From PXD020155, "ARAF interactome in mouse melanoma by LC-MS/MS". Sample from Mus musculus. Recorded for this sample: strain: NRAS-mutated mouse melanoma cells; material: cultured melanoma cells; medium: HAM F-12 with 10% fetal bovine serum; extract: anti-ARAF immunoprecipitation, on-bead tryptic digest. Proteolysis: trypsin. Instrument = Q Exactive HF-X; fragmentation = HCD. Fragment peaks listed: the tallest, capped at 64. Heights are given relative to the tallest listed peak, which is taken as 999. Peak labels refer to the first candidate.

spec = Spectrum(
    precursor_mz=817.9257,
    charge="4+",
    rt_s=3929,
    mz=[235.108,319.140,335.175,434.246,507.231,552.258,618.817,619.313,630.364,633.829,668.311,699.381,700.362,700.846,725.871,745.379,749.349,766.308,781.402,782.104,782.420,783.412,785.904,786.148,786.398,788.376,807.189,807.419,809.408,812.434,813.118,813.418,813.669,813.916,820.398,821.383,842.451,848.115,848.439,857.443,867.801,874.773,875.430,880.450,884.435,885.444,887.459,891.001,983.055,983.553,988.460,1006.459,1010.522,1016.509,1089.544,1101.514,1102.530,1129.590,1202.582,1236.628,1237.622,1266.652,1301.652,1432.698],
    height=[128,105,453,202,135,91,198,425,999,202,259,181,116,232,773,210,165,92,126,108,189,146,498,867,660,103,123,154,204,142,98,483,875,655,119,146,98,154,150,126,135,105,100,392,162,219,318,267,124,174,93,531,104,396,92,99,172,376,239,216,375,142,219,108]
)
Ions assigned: -
Hits: no reliable match
Precursor neutral mass: 3267.674 Da